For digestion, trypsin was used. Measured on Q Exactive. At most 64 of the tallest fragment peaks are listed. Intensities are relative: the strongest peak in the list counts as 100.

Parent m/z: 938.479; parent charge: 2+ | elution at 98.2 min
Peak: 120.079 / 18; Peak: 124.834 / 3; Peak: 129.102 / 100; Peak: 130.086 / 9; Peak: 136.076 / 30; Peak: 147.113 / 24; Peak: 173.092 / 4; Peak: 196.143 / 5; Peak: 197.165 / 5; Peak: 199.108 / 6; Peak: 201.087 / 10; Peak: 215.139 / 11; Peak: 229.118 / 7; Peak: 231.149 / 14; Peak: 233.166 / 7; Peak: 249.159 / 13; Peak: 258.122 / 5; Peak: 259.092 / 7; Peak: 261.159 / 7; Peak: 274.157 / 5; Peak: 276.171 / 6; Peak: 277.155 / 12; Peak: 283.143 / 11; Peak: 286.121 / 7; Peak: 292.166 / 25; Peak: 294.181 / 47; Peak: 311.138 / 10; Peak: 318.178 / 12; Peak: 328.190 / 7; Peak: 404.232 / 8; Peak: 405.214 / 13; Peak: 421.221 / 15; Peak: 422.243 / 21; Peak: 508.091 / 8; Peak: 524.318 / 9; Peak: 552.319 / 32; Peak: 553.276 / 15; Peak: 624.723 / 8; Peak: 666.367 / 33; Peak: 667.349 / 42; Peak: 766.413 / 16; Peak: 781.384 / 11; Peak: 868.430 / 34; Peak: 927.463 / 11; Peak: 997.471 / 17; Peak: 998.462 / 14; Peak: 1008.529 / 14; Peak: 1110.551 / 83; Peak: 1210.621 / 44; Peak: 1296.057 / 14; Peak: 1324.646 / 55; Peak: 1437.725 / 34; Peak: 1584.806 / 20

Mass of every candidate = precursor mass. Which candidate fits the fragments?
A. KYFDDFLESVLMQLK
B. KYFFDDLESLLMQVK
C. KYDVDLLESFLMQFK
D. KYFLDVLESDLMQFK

Choose D, KYFLDVLESDLMQFK. The number of matched b and y ions is 4 for A, 4 for B, 8 for C and 18 for D.

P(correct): 99%
Assignments: y_1 at 147.113; y_2 at 294.181; y_3 at 422.243; y_4 at 553.276; y_5 at 666.367; y_6 at 781.384; y_7 at 868.430; y_8 at 997.471; y_9 at 1110.551; y_11 at 1324.646; y_12 at 1437.725; y_13 at 1584.806; b_2 at 292.166; b_4 at 552.319; b_5 at 667.349; b_6 at 766.413; b_8 at 1008.529; b_10 at 1210.621; y_1-H2O at 129.102; y_1-NH3 at 130.086; y_2-H2O at 276.171; y_2-NH3 at 277.155; y_3-H2O at 404.232; y_3-NH3 at 405.214; b_2-H2O at 274.157; b_3-H2O at 421.221; int. LD at 229.118; int. FL-CO at 233.166; int. FL at 261.159; int. YF-CO at 283.143; int. YF at 311.138; int. LDV at 328.190; immonium F at 120.079; immonium Y at 136.076